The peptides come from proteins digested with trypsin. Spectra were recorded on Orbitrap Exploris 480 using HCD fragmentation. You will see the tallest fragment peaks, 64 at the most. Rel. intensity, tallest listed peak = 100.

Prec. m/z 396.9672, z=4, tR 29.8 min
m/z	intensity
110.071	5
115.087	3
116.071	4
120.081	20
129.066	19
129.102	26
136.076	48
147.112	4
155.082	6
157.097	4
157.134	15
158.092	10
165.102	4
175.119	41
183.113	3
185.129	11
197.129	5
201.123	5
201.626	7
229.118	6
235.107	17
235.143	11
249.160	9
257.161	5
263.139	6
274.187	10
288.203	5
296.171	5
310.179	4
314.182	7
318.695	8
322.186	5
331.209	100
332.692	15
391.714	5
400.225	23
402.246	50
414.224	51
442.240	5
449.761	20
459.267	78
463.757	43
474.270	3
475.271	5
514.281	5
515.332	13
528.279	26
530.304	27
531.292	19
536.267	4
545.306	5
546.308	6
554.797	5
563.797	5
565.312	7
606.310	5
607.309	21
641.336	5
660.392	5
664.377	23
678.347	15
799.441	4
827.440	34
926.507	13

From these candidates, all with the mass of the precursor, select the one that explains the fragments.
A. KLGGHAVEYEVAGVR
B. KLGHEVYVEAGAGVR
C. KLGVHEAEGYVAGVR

The answer is B. A count of matched b and y ions gives 6 for A, 16 for B and 7 for C.

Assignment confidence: 99%
Peak identities:
110.071,imm(H)
129.066,internal AG
129.102,internal GV-CO
136.076,imm(Y)
157.097,internal GV
158.092,y1-NH3
175.119,y1
201.123,internal EV-CO
201.626,y4++
229.118,internal EV
235.143,internal VY-CO
257.161,y2-NH3
263.139,internal VY
274.187,y2
314.182,y3-NH3
331.209,y3
332.692,b6++
402.246,y4
414.224,b7++
442.240,y5-NH3
459.267,y5
463.757,b8++
528.279,b9++
530.304,y6
554.797,b10-H2O++
563.797,b10++
565.312,b5
641.336,y7-H2O
664.377,b6
799.441,a7
827.440,b7
926.507,b8